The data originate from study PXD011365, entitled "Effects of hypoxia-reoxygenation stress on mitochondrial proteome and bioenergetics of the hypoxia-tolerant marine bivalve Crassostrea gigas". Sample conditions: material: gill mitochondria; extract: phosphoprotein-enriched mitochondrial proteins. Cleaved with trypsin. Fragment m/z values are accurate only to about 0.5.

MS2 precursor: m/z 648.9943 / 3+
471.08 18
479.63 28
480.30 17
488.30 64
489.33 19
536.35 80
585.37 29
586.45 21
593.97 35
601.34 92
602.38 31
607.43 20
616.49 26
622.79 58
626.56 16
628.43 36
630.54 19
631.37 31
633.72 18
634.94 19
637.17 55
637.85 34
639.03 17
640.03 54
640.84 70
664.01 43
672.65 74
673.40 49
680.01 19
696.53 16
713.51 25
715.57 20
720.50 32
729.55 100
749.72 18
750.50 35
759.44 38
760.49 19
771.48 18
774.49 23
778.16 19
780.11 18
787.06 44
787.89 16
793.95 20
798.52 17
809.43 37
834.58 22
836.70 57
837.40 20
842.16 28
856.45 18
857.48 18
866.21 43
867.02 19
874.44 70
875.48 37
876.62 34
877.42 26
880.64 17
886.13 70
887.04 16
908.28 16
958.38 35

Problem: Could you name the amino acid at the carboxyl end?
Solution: Residue: arginine (R).

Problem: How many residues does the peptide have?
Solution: Its length is 18 residues.

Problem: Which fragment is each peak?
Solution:
ion	m/z
y4	488.30
y5	601.34
y7	759.44
y8	874.44
b9	958.38
b9^2+	479.63
b10^2+	536.35
b11^2+	593.97
b14^2+	729.55
b15^2+	787.06
b16^2+	836.70
b17^2+	886.13
y8-H2O	856.45
y4 isotope	489.33
y5 isotope	602.38
y7 isotope	760.49
y8 isotope	875.48

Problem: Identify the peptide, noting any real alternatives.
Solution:
1. GHYTEGAELIDSALDVVR (confidence 99%)

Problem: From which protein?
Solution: Tubulin beta chain (Q5NT88), residues 104 to 121; number of other genes with the same peptide: 3.

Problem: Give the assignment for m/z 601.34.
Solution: The peak at m/z 601.34 comes from y5, that is, the last 5 residues (LDVVR), charge 1+.